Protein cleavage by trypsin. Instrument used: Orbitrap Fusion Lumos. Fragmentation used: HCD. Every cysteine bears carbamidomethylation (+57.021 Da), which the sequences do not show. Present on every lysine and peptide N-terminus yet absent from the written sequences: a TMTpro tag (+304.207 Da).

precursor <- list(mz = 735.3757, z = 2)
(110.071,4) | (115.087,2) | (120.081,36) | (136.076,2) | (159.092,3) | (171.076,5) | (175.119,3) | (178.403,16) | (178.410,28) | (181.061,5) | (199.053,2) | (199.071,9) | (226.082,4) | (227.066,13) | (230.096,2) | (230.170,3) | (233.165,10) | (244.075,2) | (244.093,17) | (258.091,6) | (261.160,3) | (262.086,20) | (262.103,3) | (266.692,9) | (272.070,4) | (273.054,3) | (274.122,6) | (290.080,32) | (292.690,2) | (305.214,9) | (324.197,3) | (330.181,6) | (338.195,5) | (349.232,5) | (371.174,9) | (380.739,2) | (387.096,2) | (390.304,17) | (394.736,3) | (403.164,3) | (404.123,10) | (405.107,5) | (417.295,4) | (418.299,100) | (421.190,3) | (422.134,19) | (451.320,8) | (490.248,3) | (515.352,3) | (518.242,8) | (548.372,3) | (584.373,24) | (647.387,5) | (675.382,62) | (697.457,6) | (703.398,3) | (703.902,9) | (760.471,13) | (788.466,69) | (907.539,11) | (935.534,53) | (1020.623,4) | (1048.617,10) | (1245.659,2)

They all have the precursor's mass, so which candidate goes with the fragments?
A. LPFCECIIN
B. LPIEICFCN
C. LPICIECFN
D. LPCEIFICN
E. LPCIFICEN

E - LPCIFICEN.

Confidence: 99%
Interpreted peaks:
- F immonium, 120.081
- internal-PC-CO, 230.096
- internal-IF-CO, 233.165
- y2-H2O, 244.093
- internal-PC, 258.091
- internal-IF, 261.160
- internal-CE-CO, 262.086
- y2, 262.103
- internal-CE-H2O, 272.070
- internal-CI, 274.122
- internal-CE, 290.080
- tag ion, 305.214
- internal-PCI, 371.174
- a1, 390.304
- internal-ICE, 403.164
- y3-H2O, 404.123
- y3-NH3, 405.107
- b1, 418.299
- internal-CIF, 421.190
- y3, 422.134
- b2, 515.352
- internal-PCIF, 518.242
- a3, 647.387
- b3, 675.382
- a4, 760.471
- b4, 788.466
- a5, 907.539
- b5, 935.534
- a6, 1020.623
- b6, 1048.617